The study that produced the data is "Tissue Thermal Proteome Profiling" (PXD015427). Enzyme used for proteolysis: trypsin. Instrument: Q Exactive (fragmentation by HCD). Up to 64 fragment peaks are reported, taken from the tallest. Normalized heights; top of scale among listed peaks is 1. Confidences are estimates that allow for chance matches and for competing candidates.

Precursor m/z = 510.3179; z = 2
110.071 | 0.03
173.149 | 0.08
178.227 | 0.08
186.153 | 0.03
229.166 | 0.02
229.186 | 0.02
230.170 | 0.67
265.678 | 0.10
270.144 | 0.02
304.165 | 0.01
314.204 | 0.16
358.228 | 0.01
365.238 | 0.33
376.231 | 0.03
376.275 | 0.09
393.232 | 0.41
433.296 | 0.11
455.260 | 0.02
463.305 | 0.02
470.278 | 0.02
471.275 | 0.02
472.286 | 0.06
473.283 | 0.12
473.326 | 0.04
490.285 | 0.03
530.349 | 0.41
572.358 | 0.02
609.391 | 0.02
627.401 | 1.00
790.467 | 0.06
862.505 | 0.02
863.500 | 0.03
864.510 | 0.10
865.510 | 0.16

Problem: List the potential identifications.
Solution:
* RVHPGPK(+229.16), high

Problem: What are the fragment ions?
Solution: 110.071 imm. H | 230.170 tag ion | 314.204 y4++ | 365.238 a3 | 376.275 y1 | 393.232 b3 | 473.326 y2 | 490.285 b4 | 530.349 y3 | 609.391 y4-H2O | 627.401 y4